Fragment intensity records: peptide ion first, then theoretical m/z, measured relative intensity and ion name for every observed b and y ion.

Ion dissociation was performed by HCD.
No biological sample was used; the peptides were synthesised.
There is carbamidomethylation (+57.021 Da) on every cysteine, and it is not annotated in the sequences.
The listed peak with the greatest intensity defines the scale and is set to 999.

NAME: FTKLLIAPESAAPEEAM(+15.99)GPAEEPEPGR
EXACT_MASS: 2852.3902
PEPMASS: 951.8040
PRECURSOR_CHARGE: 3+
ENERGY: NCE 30
{175.119, 62} [y1]
{232.140, 27} [y2]
{249.123, 27} [b2]
{278.148, 7} [y5^2+]
{329.193, 708} [y3]
{377.218, 39} [b3]
{394.257, 5} [b7^2+]
{458.236, 33} [y4]
{490.302, 148} [b4]
{491.235, 168} [y9^2+]
{507.305, 22} [b9^2+]
{519.746, 62} [y10^2+]
{550.821, 21} [b10^2+]
{555.289, 999} [y5]
{593.264, 82} [y11^2+]
{603.386, 205} [b5]
{621.858, 9} [b12^2+]
{628.782, 20} [y12^2+]
{684.331, 405} [y6]
{716.471, 308} [b6]
{787.508, 464} [b7]
{806.351, 559} [y15^2+]
{813.374, 217} [y7]
{834.946, 9} [b16^2+]
{841.870, 79} [y16^2+]
{884.411, 96} [y8]
{981.464, 504} [y9]
{1013.603, 46} [b9]
{1033.952, 64} [y20^2+]
{1038.485, 788} [y10]
{1069.471, 35} [y21^2+]
{1100.635, 25} [b10]
{1171.672, 90} [b11]
{1185.521, 207} [y11]
{1242.709, 281} [b12]
{1256.558, 135} [y12]
{1385.600, 55} [y13]
{1514.643, 27} [y14]
{1597.847, 20} [b15]
{1611.696, 157} [y15]
{1682.733, 11} [y16]
{1872.941, 8} [b18]

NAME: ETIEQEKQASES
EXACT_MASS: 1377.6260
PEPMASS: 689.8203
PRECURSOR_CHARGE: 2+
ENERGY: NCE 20
{106.050, 35} [y1]
{231.098, 107} [b2]
{235.092, 175} [y2]
{322.124, 218} [y3]
{344.182, 79} [b3]
{393.162, 126} [y4]
{453.712, 33} [y8^2+]
{473.224, 141} [b4]
{493.743, 29} [b8^2+]
{518.233, 33} [y9^2+]
{521.220, 63} [y5]
{529.262, 73} [b9^2+]
{572.778, 135} [b10^2+]
{574.775, 147} [y10^2+]
{601.283, 97} [b5]
{625.299, 29} [y11^2+]
{637.299, 999} [b11^2+]
{649.315, 236} [y6]
{730.325, 146} [b6]
{778.358, 201} [y7]
{858.420, 48} [b7]
{906.416, 289} [y8]
{986.479, 140} [b8]
{1035.459, 282} [y9]
{1057.516, 294} [b9]
{1144.548, 158} [b10]
{1148.543, 81} [y10]

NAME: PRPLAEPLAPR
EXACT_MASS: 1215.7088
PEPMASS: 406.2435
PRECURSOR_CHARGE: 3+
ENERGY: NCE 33
{136.589, 8} [y2^2+]
{175.119, 171} [y1]
{232.653, 90} [b4^2+]
{254.161, 255} [b2]
{268.171, 127} [b5^2+]
{272.172, 222} [y2]
{277.176, 437} [y5^2+]
{332.692, 107} [b6^2+]
{343.209, 564} [y3]
{351.214, 16} [b3]
{381.219, 74} [b7^2+]
{456.293, 614} [y4]
{464.298, 290} [b4]
{535.335, 644} [b5]
{553.346, 999} [y5]
{664.378, 630} [b6]
{682.388, 28} [y6]

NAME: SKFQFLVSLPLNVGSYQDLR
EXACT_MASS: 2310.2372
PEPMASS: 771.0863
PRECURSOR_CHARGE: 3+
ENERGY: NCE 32
{175.119, 87} [y1]
{216.134, 63} [b2]
{288.203, 283} [y2]
{403.230, 43} [y3]
{491.261, 27} [b4]
{531.289, 55} [y4]
{631.330, 130} [y11^2+]
{638.330, 37} [b5]
{694.352, 63} [y5]
{751.414, 80} [b6]
{781.384, 157} [y6]
{838.405, 999} [y7]
{850.482, 134} [b7]
{937.474, 259} [y8]
{1050.598, 173} [b9]
{1051.517, 305} [y9]
{1164.601, 82} [y10]
{1260.735, 40} [b11]
{1261.654, 178} [y11]

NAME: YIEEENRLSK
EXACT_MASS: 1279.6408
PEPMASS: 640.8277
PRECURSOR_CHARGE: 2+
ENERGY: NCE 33
{147.113, 61} [y1]
{234.145, 91} [y2]
{277.155, 271} [b2]
{309.190, 3} [y5^2+]
{347.229, 26} [y3]
{373.711, 7} [y6^2+]
{406.197, 56} [b3]
{438.233, 30} [y7^2+]
{467.717, 11} [b7^2+]
{502.754, 199} [y8^2+]
{503.330, 24} [y4]
{524.259, 3} [b8^2+]
{535.240, 16} [b4]
{559.296, 194} [y9^2+]
{617.373, 139} [y5]
{664.282, 5} [b5]
{746.416, 161} [y6]
{778.325, 3} [b6]
{875.458, 309} [y7]
{934.427, 51} [b7]
{1004.501, 999} [y8]
{1047.510, 36} [b8]
{1117.585, 86} [y9]
{1134.543, 39} [b9]

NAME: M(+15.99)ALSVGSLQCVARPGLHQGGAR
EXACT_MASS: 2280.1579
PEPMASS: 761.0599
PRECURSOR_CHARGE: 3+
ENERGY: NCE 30
{175.119, 77} [y1]
{219.080, 380} [b2]
{332.164, 333} [b3]
{419.196, 48} [b4]
{689.860, 59} [y13^2+]
{753.889, 111} [y14^2+]
{810.431, 81} [y15^2+]
{853.947, 145} [y16^2+]
{882.458, 863} [y17^2+]
{892.475, 83} [y9]
{931.992, 298} [y18^2+]
{975.508, 999} [y19^2+]
{1032.050, 360} [y20^2+]
{1067.569, 89} [y21^2+]

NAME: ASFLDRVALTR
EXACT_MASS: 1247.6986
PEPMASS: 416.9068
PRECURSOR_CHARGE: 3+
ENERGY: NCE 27
{159.076, 102} [b2]
{175.119, 40} [y1]
{230.648, 3} [y4^2+]
{276.167, 13} [y2]
{306.145, 5} [b3]
{358.232, 119} [y6^2+]
{389.251, 34} [y3]
{415.746, 231} [y7^2+]
{460.288, 42} [y4]
{472.288, 569} [y8^2+]
{537.801, 16} [b10^2+]
{545.822, 999} [y9^2+]
{559.356, 17} [y5]
{589.338, 574} [y10^2+]
{690.357, 5} [b6]
{789.425, 3} [b7]

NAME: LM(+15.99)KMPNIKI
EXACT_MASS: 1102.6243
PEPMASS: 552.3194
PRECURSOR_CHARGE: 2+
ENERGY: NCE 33
{132.102, 512} [y1]
{260.197, 770} [y2]
{261.127, 277} [b2]
{366.183, 106} [b6^2+]
{373.281, 96} [y3]
{389.222, 155} [b3]
{422.260, 234} [y7^2+]
{495.777, 581} [y8^2+]
{520.262, 249} [b4]
{715.417, 473} [y6]
{731.358, 326} [b6]
{843.512, 999} [y7]
{990.547, 89} [y8]

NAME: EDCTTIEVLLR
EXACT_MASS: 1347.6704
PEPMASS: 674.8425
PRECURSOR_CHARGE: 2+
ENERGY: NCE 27
{175.119, 125} [y1]
{245.077, 78} [b2]
{288.203, 194} [y2]
{401.287, 320} [y3]
{405.107, 129} [b3]
{500.355, 301} [y4]
{506.155, 37} [b4]
{552.808, 204} [y9^2+]
{607.203, 33} [b5]
{629.398, 999} [y5]
{720.287, 11} [b6]
{742.482, 771} [y6]
{843.530, 860} [y7]
{849.329, 9} [b7]
{944.578, 589} [y8]
{948.398, 13} [b8]
{1104.608, 170} [y9]
{1219.635, 12} [y10]

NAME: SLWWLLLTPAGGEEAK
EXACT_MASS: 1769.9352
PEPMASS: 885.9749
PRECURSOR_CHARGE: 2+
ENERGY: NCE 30
{147.113, 245} [y1]
{201.123, 332} [b2]
{218.150, 52} [y2]
{387.203, 474} [b3]
{573.282, 181} [b4]
{590.278, 114} [y6]
{686.366, 241} [b5]
{758.368, 955} [y8]
{799.450, 246} [b6]
{859.416, 999} [y9]
{972.500, 514} [y10]
{1085.584, 425} [y11]
{1198.668, 210} [y12]

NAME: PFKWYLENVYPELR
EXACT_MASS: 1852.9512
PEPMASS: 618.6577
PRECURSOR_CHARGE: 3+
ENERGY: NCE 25
{175.119, 17} [y1]
{245.128, 39} [b2]
{257.653, 129} [y4^2+]
{288.203, 114} [y2]
{339.184, 138} [y5^2+]
{361.687, 4} [b5^2+]
{373.223, 45} [b3]
{388.719, 8} [y6^2+]
{417.246, 21} [y3]
{418.229, 30} [b6^2+]
{445.740, 16} [y7^2+]
{482.750, 78} [b7^2+]
{510.261, 19} [y8^2+]
{514.298, 999} [y4]
{539.771, 174} [b8^2+]
{559.303, 25} [b4]
{566.803, 82} [y9^2+]
{589.306, 244} [b9^2+]
{648.335, 71} [y10^2+]
{670.837, 70} [b10^2+]
{677.362, 767} [y5]
{722.366, 31} [b5]
{741.375, 3} [y11^2+]
{776.430, 131} [y6]
{783.885, 13} [b12^2+]
{805.422, 86} [y12^2+]
{835.450, 51} [b6]
{878.956, 71} [y13^2+]
{890.473, 156} [y7]
{964.493, 75} [b7]
{1019.516, 53} [y8]
{1078.536, 60} [b8]
{1132.600, 8} [y9]
{1177.604, 92} [b9]
{1340.667, 20} [b10]

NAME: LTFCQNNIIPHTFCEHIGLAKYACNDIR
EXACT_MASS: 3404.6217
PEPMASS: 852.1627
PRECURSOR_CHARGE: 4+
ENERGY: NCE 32
{175.119, 280} [y1]
{215.139, 330} [b2]
{288.203, 999} [y2]
{362.207, 44} [b3]
{520.253, 61} [y8^2+]
{522.238, 100} [b4]
{640.824, 46} [y11^2+]
{650.297, 50} [b5]
{677.304, 100} [y5]
{735.682, 78} [y18^3+]
{748.341, 209} [y6]
{765.896, 68} [y13^2+]
{768.033, 156} [y19^3+]
{830.417, 72} [y14^2+]
{843.423, 146} [y21^3+]
{878.383, 119} [b7]
{911.404, 395} [y7]
{919.451, 65} [y23^3+]
{983.967, 89} [y16^2+]
{991.467, 112} [b8]
{1034.491, 205} [y17^2+]
{1039.499, 189} [y8]
{1103.020, 120} [y18^2+]
{1110.536, 131} [y9]
{1151.546, 658} [y19^2+]
{1208.089, 94} [y20^2+]
{1280.642, 231} [y11]